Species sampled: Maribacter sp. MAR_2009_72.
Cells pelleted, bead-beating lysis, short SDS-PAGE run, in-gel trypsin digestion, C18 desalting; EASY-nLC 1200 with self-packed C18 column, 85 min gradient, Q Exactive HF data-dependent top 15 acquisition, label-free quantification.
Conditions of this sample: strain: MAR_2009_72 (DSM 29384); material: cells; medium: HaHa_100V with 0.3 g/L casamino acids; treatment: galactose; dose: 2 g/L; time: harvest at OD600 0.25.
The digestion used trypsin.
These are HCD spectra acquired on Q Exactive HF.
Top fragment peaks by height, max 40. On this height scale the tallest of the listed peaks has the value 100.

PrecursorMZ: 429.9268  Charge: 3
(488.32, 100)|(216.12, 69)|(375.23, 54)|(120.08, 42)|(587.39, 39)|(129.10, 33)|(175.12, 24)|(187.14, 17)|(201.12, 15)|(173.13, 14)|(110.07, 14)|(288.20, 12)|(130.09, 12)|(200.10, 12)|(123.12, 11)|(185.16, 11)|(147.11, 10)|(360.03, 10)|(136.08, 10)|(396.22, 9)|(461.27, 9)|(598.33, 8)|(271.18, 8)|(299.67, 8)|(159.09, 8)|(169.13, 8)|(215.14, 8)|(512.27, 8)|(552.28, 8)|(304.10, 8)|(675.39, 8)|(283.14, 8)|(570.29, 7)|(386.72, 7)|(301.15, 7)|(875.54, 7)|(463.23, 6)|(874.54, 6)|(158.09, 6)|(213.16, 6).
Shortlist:
* AQTISSLVLSIR, very strong, 99%
Precursor error: +2.1 ppm; Intensity explained: 56%; Bond coverage: 8 of 11; Stretches of unproven order: A1-Q2, S5-L7
Fragment ions: 175.12 (y1+); 288.20 (y2+); 375.23 (y3+); 488.32 (y4+); 587.39 (y5+); 874.54 (y8+); 200.10 (b2+); 301.15 (b3+); 158.09 (y1-NH3+); 271.18 (y2-NH3+); 283.14 (b3-H2O+); 396.22 (b4-H2O+); 570.29 (b6-H2O+); 173.13 (int IS-CO); 185.16 (int LV-CO); 187.14 (int TI-CO); 201.12 (int IS); 213.16 (int LV); 215.14 (int TI); 875.54 (y8+ isotope)